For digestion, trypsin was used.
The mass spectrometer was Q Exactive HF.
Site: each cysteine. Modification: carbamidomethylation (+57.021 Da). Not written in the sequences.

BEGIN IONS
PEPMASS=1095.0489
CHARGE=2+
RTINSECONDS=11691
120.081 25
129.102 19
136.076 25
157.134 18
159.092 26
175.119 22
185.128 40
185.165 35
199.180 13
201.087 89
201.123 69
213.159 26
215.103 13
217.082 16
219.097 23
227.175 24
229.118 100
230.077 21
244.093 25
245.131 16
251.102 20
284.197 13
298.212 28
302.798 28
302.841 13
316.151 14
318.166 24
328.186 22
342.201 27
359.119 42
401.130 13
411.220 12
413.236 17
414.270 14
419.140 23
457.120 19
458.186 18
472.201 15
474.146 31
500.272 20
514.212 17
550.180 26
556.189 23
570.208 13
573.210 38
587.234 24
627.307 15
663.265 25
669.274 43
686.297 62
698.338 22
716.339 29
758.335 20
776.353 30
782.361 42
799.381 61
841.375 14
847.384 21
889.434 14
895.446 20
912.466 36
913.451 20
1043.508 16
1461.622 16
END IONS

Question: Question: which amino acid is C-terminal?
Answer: Alanine, symbol A.

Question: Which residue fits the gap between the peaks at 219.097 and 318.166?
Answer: It works out to 99.069, which fits valine (V) (residue mass 99.068).

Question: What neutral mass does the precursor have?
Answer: 2188.083 Da, from (m/z − 1.00728) × 2.

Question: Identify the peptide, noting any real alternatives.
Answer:
1. IDNEDVLIMSESDILAIVEA: 0.99

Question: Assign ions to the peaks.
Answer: b_2 (229.118), y_2-18 (201.087), a_2 (201.123), b_6 (686.297), b_7 (799.381), b_6-17 (669.274), internal DNE (359.119), b_7-17 (782.361), b_8 (912.466), internal DNED (474.146), internal ILA (298.212), internal DIL (342.201), b_5 (587.234), y_3 (318.166), internal SESD (419.140), y_2 (219.097), internal DVL (328.186), b_8-17 (895.446), internal NEDV (458.186), y_4-18 (413.236), b_9 (1043.508), b_4 (472.201), internal SDI (316.151), internal AIV (284.197), b_5-17 (570.208)

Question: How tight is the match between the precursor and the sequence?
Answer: Computed m/z 1095.0483, giving +0.5 ppm error.

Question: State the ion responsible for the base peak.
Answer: Peak at m/z 229.118, assigned b_2: the first 2 residues (ID), charge 1+.

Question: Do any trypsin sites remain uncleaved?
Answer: No.

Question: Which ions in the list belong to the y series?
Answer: y2 and y3.